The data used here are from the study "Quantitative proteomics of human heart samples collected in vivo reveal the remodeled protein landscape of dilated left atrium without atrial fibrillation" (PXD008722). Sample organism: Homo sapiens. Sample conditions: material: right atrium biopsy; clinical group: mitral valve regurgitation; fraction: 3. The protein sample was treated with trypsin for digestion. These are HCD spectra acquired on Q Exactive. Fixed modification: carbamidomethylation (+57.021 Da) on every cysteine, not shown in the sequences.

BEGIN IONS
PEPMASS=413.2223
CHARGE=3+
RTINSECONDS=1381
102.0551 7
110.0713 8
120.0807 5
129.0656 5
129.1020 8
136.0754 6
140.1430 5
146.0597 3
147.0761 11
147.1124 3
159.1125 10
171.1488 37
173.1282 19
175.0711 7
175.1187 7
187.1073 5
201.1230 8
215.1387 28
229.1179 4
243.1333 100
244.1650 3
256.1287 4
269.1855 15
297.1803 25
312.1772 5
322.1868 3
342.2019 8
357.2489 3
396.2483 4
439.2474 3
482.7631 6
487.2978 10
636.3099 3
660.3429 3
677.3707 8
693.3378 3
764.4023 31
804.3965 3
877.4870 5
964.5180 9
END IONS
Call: SSVSLSW(kyn)SRPK
How sure: 90%
Other possibilities: none
Modifications: oxidation to kynurenine on W7
Calculated mass: 1236.6463 Da
Matched intensity: 25%
Protein: Titin (TTN, Q8WZ42)
Neutral mass: 1236.645 Da
Order taken from the database: S8-R9
Assignments: {"129.1020": "y1-H2O", "147.0761": "a2", "147.1124": "y1", "175.0711": "b2", "244.1650": "y2", "256.1287": "b3-H2O", "439.2474": "y7^2+", "482.7631": "y8^2+", "487.2978": "y4", "660.3429": "y5-NH3", "677.3707": "y5", "764.4023": "y6", "877.4870": "y7", "964.5180": "y8"}